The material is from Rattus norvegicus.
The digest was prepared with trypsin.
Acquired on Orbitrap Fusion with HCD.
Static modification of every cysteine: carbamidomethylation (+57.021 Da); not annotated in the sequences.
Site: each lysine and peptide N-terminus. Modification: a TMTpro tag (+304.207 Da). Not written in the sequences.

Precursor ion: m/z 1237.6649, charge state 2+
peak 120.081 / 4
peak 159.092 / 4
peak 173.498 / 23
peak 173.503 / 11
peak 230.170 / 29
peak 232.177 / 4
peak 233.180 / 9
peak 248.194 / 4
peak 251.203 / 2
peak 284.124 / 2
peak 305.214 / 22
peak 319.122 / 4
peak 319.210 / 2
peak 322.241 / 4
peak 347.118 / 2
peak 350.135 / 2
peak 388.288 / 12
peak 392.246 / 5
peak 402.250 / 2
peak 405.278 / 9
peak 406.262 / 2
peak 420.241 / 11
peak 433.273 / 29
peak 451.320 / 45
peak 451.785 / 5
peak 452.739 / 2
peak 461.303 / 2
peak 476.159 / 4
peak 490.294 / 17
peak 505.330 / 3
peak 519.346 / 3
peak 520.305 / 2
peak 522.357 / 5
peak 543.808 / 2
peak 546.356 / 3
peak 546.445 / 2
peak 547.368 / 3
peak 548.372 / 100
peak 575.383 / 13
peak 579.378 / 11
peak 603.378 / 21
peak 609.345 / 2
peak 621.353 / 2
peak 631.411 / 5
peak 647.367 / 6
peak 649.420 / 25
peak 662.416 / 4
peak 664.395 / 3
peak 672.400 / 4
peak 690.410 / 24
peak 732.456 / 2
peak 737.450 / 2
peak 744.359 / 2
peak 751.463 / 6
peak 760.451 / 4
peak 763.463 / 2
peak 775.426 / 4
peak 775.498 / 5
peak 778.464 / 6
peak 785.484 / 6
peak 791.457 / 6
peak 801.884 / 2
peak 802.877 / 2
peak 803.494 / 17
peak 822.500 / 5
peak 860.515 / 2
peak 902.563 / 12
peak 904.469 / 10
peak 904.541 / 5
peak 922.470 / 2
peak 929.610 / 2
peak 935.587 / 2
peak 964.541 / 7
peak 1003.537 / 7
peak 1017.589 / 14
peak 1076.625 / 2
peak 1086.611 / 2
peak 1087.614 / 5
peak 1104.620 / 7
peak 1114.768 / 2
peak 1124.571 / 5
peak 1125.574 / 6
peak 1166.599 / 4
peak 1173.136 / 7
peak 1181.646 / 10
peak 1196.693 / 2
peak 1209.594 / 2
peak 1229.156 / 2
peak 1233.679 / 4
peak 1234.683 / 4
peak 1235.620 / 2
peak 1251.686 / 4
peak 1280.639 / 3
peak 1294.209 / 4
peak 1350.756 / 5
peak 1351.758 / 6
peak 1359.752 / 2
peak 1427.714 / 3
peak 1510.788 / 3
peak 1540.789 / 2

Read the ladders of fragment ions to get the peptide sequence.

Precursor record: m/z 1237.6649 | charge 2+ | neutral mass 2473.315 Da.

The y series goes from the C-terminus, and its starting value is water plus a proton (19.018):
y1 451.320: +432.302 = K(+304.21)
y2 548.372: +97.052 = P
y3 649.420: +101.048 = T
y4 778.464: +129.044 = E
y5 964.541: +186.077 = W
y6 1124.571: +160.030 = C(+57.02)
Beyond the last y ion, up to the whole peptide (MH+): 1349.75 = an unassigned stretch

b series (read from the N-terminus; start 1.007, a proton):
b1 433.273: +432.266 = Q with the terminal +304.21
b2 490.294: +57.021 = G
b3 603.378: +113.084 = L/I
b4 690.410: +87.032 = S
b5 803.494: +113.084 = L/I
b6 902.563: +99.069 = V
b7 1017.589: +115.026 = D
b8 1104.620: +87.031 = S
b9 1251.686: +147.066 = F
b10 1350.756: +99.070 = V
b11 1510.788: +160.032 = C(+57.02)

The matched peptide is QGLSLVDSFVCWETPK, calculated mass 2473.317 Da. The ladders do not distinguish L from I.

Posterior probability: 99%
What each peak is: y1 451.320, y2 548.372, y3 649.420, y4 778.464, y5 964.541, y6 1124.571, b1 433.273, b2 490.294, b3 603.378, b4 690.410, b5 803.494, b6 902.563, b7 1017.589, b8 1104.620, b9 1251.686, b10 1350.756, b11 1510.788, y3-H2O 631.411, y4-H2O 760.451, b4-H2O 672.400, b5-H2O 785.484, b8-H2O 1086.611, b9-H2O 1233.679, a1 405.278, a3 575.383, a4 662.416, a5 775.498, a8 1076.625, p-NH3²⁺ 1229.156, internal-CW-CO 319.122, internal-CW 347.118, internal-DSF 350.135, internal-CWE 476.159, immonium F 120.081, immonium W 159.092, whole tag 305.214, y6 iso1 1125.574, b9-H2O iso1 1234.683, b10 iso1 1351.758